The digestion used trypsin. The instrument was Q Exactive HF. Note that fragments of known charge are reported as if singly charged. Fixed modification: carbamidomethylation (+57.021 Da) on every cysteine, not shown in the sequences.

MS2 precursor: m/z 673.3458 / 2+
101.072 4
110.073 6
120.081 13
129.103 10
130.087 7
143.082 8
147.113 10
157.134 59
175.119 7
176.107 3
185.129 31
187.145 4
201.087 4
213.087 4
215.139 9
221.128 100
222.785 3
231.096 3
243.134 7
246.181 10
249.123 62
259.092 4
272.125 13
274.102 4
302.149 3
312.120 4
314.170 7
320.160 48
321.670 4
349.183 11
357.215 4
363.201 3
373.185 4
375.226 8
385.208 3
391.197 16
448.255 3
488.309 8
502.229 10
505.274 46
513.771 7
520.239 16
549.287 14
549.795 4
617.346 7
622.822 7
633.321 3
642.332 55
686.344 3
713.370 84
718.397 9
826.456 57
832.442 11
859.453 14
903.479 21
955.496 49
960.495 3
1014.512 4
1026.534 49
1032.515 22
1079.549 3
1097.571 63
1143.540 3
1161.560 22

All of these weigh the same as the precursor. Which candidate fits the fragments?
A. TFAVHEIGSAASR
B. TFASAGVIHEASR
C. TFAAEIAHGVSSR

C
Matched fragment ions of the b and y series: 8 for A, 8 for B and 19 for C.

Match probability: 99%
Matched peaks: 221.128 is a2, 713.370 is y7, 1097.571 is y11, 249.123 is b2, 157.134 is int. IA-CO, 826.456 is y8, 642.332 is y6, 955.496 is y9, 1026.534 is y10, 320.160 is b3, 505.274 is y5, 185.129 is int. IA, 520.239 is b5, 391.197 is b4, 549.287 is y11^2+, 120.081 is imm F, 272.125 is int. AAE, 349.183 is y3, 502.229 is b5-H2O, 215.139 is int. EI-CO, 143.082 is int. AA, 243.134 is int. EI, 513.771 is y10^2+, 622.822 is y12^2+, 175.119 is y1, 314.170 is int. AEI, 110.073 is imm H, 373.185 is b4-H2O, 201.087 is int. AE, 321.670 is y6^2+, 686.344 is b7-H2O, 633.321 is b6, 448.255 is y4, 385.208 is int. AAEI, 302.149 is b3-H2O, 363.201 is a4